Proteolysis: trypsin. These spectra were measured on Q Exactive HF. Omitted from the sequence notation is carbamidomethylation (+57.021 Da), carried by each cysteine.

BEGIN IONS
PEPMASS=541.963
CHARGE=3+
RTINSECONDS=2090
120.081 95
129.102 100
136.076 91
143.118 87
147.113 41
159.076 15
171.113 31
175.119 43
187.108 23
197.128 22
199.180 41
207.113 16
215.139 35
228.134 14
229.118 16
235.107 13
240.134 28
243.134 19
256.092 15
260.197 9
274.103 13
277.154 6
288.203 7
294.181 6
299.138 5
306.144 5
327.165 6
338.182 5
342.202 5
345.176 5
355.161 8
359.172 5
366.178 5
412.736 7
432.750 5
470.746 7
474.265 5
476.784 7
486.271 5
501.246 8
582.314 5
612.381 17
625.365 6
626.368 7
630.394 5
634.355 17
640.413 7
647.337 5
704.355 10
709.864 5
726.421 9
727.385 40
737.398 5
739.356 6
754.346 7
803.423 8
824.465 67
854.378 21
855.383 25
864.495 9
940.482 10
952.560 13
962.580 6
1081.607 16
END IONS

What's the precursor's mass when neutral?
1622.867 Da = 3 × (m/z − 1.00728).

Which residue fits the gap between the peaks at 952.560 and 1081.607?
The difference is 129.047, which corresponds to glutamate (E), residue mass 129.043.

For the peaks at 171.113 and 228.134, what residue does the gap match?
It works out to 57.021, which fits glycine (G) (residue mass 57.021).

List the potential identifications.
1) AVGESVEKPLLYYR (very high)

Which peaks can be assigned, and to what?
136.076 Imm-Y, 143.118 a2, 171.113 b2, 175.119 y1, 228.134 b3, 256.092 internal-GES-H2O, 274.103 internal-GES, 338.182 y2, 412.736 y6²⁺, 476.784 y7²⁺, 501.246 y3, 634.355 y10²⁺, 727.385 y12²⁺, 824.465 y6, 952.560 y7, 1081.607 y8

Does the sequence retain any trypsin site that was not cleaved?
None were missed.

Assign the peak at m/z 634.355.
Ion: y10²⁺. m/z: 634.355. Corresponds to the last 10 residues (SVEKPLLYYR), charge 2+.